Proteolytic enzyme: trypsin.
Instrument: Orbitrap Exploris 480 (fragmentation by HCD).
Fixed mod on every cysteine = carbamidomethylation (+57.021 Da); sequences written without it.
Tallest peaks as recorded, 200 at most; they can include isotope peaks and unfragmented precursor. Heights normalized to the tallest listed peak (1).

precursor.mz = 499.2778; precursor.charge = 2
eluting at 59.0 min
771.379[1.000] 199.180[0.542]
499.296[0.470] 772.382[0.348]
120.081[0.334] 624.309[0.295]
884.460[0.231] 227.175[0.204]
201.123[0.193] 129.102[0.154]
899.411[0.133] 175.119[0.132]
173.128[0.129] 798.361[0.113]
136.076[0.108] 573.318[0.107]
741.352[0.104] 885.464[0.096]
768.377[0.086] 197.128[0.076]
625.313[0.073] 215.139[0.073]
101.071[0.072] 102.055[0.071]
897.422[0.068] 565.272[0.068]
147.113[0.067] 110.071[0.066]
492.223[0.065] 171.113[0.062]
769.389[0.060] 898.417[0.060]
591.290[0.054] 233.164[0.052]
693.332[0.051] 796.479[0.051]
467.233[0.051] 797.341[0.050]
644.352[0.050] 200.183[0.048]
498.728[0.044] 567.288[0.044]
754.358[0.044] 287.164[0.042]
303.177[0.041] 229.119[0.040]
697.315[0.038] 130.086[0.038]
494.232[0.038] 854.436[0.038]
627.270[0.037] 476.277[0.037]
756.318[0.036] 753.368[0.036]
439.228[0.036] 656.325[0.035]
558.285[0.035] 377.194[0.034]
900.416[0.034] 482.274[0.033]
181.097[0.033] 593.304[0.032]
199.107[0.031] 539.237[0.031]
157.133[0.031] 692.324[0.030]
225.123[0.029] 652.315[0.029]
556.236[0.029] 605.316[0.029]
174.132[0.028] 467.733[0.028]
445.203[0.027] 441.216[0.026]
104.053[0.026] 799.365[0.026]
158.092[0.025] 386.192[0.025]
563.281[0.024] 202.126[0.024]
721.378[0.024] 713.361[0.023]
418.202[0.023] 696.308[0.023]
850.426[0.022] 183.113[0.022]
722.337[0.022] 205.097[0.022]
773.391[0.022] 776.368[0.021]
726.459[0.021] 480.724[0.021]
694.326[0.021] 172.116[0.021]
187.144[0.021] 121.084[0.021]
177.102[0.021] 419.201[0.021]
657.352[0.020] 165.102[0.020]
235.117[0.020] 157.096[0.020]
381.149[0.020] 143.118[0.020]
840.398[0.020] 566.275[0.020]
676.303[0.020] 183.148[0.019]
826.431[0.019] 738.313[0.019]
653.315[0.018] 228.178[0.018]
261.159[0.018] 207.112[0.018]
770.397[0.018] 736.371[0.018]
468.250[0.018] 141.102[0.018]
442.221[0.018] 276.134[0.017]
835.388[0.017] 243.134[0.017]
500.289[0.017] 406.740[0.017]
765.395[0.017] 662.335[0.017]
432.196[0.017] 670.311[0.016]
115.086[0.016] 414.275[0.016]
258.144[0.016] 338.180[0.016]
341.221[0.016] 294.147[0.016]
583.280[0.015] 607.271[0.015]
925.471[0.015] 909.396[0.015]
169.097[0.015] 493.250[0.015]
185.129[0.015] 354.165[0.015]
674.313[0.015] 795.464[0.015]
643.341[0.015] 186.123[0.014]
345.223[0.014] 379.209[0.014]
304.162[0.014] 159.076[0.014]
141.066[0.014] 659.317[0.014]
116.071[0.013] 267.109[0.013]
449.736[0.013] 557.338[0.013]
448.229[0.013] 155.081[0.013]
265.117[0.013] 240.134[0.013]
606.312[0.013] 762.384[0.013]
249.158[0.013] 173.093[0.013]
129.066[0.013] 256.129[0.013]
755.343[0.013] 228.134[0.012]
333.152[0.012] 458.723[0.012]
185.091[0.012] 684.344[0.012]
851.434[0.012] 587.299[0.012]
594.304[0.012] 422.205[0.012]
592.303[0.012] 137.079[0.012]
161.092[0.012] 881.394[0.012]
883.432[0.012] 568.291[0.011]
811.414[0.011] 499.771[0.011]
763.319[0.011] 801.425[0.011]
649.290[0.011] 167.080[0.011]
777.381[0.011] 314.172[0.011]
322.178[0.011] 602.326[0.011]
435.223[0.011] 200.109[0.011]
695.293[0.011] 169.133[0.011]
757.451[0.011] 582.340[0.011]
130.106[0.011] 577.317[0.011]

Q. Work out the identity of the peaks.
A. 771.379 y6; 199.180 a2; 772.382 y6 iso1; 120.081 F immonium; 624.309 y5; 884.460 y7; 227.175 b2; 175.119 y1; 136.076 Y immonium; 885.464 y7 iso1; 625.313 y5 iso1; 101.071 Q immonium; 233.164 internal LF-CO; 200.183 a2 iso1; 567.288 y4; 754.358 y6-NH3; 753.368 y6-H2O; 439.228 y3; 158.092 y1-NH3; 386.192 y6^2+; 205.097 internal FG; 773.391 y6 iso2; 121.084 F immonium iso1; 177.102 internal FG-CO; 228.178 b2 iso1; 261.159 internal LF; 338.180 y2; 643.341 b6-NH3; 265.117 internal TY; 422.205 y3-NH3; 137.079 Y immonium iso1; 568.291 y4 iso1

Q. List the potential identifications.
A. ILFGQTYR
Confidence in the match: 0.99
Probably co-isolated: VRPDDSAIAPMIGR/3 at m/z 499.93, with 345.223 y3; 573.318 y5; 583.280 b5; 644.352 y6; 670.311 b6; 741.352 b7; 854.436 b8; 925.471 b9